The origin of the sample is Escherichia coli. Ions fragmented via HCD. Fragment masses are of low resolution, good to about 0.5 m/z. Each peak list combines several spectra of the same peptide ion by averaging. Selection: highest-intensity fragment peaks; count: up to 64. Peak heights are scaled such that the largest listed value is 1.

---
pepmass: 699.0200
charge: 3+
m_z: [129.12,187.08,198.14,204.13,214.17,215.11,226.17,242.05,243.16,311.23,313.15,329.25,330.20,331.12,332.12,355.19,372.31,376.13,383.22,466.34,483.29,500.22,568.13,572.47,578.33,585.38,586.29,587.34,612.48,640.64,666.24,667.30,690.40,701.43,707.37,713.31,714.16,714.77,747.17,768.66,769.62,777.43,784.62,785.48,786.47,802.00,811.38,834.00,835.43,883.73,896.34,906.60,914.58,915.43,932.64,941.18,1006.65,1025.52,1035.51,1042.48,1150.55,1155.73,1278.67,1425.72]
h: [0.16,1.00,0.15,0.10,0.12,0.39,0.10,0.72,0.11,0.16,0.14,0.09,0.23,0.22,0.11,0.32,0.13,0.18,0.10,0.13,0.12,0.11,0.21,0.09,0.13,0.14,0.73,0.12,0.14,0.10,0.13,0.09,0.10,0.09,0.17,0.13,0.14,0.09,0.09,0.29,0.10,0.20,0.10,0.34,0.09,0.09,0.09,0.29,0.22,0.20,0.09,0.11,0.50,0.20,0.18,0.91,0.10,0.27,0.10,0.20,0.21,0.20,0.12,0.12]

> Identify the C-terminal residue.
Arginine (R).

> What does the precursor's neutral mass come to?
2094.038 Da, found by subtracting 1.00728 from the m/z and multiplying the difference by 3.

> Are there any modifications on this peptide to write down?
No, none to report.

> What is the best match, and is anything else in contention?
TIDVLQFKDEAQEQQFR (prob. 99%)

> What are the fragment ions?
[(578.33, "y4"), (707.37, "y5"), (835.43, "y6"), (906.60, "y7"), (1035.51, "y8"), (1150.55, "y9"), (1278.67, "y10"), (1425.72, "y11"), (713.31, "y11^2"), (777.43, "y12^2"), (834.00, "y13^2"), (883.73, "y14^2"), (941.18, "y15^2"), (215.11, "b2"), (330.20, "b3"), (586.29, "b10-H2O^2"), (187.08, "a2")]

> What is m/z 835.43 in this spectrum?
The ion at m/z 835.43 is y6, corresponding to the last 6 residues (QEQQFR), charge 1+.

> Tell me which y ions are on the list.
y4, y5, y6, y7, y8, y9, y10, y11, y12, y13, y14 and y15.